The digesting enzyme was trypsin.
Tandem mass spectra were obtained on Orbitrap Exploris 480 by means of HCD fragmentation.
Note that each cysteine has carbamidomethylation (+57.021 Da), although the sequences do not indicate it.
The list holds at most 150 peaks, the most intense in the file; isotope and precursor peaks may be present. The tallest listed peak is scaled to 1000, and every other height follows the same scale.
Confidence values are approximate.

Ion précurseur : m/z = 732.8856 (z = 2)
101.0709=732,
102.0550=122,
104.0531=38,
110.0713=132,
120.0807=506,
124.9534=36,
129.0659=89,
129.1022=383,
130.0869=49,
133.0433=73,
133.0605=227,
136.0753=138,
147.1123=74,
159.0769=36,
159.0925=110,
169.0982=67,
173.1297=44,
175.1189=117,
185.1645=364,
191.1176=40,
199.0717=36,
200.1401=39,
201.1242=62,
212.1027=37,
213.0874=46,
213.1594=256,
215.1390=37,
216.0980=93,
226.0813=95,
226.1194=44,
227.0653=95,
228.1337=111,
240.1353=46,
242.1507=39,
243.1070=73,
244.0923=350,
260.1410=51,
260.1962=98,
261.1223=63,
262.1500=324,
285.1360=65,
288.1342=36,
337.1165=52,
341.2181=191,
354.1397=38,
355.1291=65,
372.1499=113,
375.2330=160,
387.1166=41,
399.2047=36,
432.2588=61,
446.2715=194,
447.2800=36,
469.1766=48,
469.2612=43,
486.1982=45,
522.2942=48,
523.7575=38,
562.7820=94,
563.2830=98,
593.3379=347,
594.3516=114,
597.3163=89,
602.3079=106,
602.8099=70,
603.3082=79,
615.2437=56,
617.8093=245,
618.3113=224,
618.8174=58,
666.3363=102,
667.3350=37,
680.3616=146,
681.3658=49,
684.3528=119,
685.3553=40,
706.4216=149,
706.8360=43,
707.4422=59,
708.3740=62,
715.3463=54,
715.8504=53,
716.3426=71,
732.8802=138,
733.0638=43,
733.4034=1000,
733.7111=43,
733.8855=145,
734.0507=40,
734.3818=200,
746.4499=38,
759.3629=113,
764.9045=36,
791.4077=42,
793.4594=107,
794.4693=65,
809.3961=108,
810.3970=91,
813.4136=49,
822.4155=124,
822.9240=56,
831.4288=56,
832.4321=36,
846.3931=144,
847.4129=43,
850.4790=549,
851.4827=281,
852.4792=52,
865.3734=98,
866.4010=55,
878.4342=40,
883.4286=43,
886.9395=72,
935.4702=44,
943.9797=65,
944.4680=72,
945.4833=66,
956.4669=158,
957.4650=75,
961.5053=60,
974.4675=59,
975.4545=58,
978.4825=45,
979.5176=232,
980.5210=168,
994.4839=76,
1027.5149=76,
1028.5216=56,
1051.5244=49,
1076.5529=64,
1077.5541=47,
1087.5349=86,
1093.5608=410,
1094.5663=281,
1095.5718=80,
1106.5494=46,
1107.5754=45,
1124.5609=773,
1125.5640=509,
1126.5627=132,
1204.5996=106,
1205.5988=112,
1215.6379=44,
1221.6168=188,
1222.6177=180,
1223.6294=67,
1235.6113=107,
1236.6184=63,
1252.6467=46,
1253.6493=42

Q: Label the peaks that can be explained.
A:
  147.1123 y1 +K
  260.1962 y2 +L
  522.2942 y4 +FD
  593.3379 y5 +A
  680.3616 y6 +S
  809.3961 y7 +E
  956.4669 y8 +F
  1027.5149 y9 +A
  1124.5609 y10 +P
  562.7820 y10(2+)
  213.1594 b2 +IV
  341.2181 b3 +Q
  1205.5988 b11
  129.1022 y1-H2O
  130.0869 y1-NH3
  791.4077 y7-H2O
  1106.5494 y10-H2O
  1235.6113 y11-NH3
  617.8093 y11-H2O(2+)
  185.1645 a2
  101.0709 immonium Q
  102.0550 immonium E
  120.0807 immonium F
  563.2830 y10(2+)+i
  618.3113 y11-H2O(2+)+i
  618.8174 y11-H2O(2+)+2i
  681.3658 y6+i
  810.3970 y7+i
  957.4650 y8+i
  1028.5216 y9+i
  1125.5640 y10+i
  1126.5627 y10+2i
  1236.6184 y11-NH3+i

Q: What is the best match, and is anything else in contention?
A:
1) IVQPAFESAFDLK, near certain

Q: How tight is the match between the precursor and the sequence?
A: The m/z calculates to 732.8903, so the error is -6.4 ppm.

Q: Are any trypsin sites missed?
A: No missed sites.

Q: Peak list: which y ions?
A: y1, y2, y4, y5, y6, y7, y8, y9 and y10.